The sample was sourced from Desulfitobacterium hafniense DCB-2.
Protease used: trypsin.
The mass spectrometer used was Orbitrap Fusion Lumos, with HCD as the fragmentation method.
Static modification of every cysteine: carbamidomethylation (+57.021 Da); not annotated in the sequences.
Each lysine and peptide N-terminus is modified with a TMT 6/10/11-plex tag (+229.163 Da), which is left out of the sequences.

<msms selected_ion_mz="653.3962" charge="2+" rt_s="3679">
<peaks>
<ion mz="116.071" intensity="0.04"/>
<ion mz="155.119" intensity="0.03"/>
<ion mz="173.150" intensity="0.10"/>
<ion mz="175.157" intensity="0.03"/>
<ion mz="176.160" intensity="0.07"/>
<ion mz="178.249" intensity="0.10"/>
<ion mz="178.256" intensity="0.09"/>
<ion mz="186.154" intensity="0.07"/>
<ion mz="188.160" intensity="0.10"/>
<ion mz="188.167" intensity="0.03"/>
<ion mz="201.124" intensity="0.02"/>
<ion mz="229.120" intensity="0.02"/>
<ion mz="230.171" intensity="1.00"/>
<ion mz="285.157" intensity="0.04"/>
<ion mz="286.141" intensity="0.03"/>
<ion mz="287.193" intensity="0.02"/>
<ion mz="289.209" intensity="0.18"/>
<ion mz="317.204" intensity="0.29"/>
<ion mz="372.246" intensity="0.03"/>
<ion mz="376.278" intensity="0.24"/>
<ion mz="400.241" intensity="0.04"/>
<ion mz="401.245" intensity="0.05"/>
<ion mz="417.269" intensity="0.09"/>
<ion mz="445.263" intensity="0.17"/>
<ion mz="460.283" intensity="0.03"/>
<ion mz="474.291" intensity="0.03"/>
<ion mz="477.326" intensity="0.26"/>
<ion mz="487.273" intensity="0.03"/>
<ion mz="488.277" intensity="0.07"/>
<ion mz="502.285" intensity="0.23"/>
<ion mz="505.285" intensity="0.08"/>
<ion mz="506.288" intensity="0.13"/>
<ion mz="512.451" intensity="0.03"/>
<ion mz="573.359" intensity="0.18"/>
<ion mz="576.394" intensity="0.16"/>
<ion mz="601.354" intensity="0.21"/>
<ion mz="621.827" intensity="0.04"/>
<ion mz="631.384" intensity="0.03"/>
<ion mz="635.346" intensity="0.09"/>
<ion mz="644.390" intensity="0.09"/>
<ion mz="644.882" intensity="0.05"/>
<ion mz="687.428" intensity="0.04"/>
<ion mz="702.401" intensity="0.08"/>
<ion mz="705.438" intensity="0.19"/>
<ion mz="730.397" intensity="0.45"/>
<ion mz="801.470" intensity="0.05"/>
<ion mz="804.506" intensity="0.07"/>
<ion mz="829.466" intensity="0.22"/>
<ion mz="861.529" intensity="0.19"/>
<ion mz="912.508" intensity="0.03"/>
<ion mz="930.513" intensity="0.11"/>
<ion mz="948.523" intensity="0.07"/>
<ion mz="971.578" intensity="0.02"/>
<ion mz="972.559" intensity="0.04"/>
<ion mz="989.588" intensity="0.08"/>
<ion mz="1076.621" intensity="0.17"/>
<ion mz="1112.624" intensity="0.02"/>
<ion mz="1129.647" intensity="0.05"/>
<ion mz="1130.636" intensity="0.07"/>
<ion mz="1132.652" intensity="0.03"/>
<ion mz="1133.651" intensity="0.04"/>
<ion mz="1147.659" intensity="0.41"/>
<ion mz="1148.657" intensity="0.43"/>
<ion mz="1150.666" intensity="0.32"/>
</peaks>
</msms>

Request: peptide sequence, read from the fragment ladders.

In neutral form, the 2+ precursor at m/z 653.3962 has a mass of 1304.778 Da.

y series, read from the C-terminus, starting from water plus a proton (19.018):
y1 376.278: +357.260 = K(+229.16)
y2 477.326: +101.048 = T
y3 576.394: +99.068 = V
y4 705.438: +129.044 = E
y5 804.506: +99.068 = V
y6 861.529: +57.023 = G
y7 989.588: +128.059 = Q
Interval from the last y ion to the full peptide (MH+): 316.20 = S with the terminal +229.16

b ladder, read from the N-terminal end, beginning with a proton (1.007):
b1 317.204: +316.197 = S with the terminal +229.16
b2 445.263: +128.059 = Q
b3 502.285: +57.022 = G
b4 601.354: +99.069 = V
b5 730.397: +129.043 = E
b6 829.466: +99.069 = V
b7 930.513: +101.047 = T
Last b -> MH+ - H2O (whole peptide): 357.26 = K(+229.16)

The matching sequence is SQGVEVTK, which has a calculated mass of 1304.771 Da.

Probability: 99%
Annotation:
| m/z | ion |
|---|---|
| 376.278 | y1 |
| 477.326 | y2 |
| 576.394 | y3 |
| 705.438 | y4 |
| 804.506 | y5 |
| 861.529 | y6 |
| 989.588 | y7 |
| 317.204 | b1 |
| 445.263 | b2 |
| 502.285 | b3 |
| 601.354 | b4 |
| 730.397 | b5 |
| 829.466 | b6 |
| 930.513 | b7 |
| 687.428 | y4-H2O |
| 971.578 | y7-H2O |
| 972.559 | y7-NH3 |
| 912.508 | b7-H2O |
| 289.209 | a1 |
| 417.269 | a2 |
| 474.291 | a3 |
| 573.359 | a4 |
| 702.401 | a5 |
| 801.470 | a6 |
| 644.390 | precursor-H2O^2 |
| 644.882 | precursor-NH3^2 |
| 201.124 | int VT |
| 229.120 | int VE |
| 285.157 | int QGV |
| 286.141 | int GVE |
| 230.171 | cleaved tag |